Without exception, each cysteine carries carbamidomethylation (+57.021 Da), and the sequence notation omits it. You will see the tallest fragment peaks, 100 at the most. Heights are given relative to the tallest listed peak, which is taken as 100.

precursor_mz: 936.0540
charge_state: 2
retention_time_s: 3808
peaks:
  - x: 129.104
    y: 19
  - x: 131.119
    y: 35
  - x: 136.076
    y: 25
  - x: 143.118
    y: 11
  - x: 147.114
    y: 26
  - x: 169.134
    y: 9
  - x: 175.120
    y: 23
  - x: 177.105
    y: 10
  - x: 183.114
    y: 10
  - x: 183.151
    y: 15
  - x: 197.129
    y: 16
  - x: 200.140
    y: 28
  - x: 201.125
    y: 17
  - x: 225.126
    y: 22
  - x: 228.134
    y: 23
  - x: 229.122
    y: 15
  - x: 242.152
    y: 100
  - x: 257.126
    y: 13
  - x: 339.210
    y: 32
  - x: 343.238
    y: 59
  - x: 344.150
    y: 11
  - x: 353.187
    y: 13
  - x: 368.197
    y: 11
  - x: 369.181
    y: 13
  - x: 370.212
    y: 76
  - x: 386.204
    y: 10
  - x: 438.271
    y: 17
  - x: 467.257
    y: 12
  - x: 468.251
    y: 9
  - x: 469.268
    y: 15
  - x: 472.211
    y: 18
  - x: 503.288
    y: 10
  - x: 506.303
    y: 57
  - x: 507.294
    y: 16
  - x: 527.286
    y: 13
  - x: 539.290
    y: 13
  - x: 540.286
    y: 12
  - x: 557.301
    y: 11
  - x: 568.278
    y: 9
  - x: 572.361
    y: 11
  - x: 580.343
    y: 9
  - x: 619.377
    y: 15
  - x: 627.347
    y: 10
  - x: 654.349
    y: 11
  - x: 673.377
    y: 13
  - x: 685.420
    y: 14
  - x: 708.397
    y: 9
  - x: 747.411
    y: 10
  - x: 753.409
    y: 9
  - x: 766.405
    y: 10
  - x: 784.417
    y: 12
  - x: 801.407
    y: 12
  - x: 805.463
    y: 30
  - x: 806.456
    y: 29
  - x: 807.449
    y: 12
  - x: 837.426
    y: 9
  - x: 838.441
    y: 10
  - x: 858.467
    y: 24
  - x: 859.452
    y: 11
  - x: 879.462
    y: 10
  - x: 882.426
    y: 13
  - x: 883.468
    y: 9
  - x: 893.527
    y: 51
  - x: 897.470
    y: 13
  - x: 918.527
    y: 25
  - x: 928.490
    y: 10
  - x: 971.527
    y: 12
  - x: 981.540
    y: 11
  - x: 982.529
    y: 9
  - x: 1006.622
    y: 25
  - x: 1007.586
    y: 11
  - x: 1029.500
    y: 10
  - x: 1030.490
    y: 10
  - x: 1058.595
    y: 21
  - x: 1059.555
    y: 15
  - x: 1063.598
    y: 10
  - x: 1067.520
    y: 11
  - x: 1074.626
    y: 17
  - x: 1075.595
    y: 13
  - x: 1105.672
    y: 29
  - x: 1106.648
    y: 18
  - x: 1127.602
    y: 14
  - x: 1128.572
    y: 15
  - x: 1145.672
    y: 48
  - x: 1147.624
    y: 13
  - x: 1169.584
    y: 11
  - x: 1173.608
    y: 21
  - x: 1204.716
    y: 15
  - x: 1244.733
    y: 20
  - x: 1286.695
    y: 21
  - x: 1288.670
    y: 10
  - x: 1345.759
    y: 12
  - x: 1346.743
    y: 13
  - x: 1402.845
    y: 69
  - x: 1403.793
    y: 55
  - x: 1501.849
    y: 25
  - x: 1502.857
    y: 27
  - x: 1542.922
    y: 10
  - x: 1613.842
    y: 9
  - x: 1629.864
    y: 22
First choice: LQQVGTVAK[Formyl]LWIYPVK
Est. probability: 0.90
Modifications: formylation on K9
Error: +11.6 ppm
Intensity explained: 36%
Protein's organism: Homo sapiens
Marked peaks: y1 (147.11), y3 (343.24), y4 (506.30), y5 (619.38), y6 (805.46), y7 (918.53), y8 (1074.63), y9 (1145.67), y10 (1244.73), y13 (1501.85), b2 (242.15), b3 (370.21), b4 (469.27), b6 (627.35), y1-H2O (129.10), y14-H2O(2+) (806.46), b2-NH3 (225.13), b3-NH3 (353.19), b7-H2O (708.40), int. QVGT (386.20), immonium Y (136.08), y13 isotope (1502.86)

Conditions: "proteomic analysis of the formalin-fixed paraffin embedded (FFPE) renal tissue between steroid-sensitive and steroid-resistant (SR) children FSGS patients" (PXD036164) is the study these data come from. This one is from Homo sapiens. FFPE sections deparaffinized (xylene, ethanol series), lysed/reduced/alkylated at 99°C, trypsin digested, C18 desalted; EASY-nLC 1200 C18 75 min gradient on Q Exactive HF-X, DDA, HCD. Conditions of this sample: material: kidney biopsy, formalin-fixed paraffin-embedded; clinical group: focal segmental glomerulosclerosis (children). Digestion enzyme: trypsin. Fragmentation by HCD.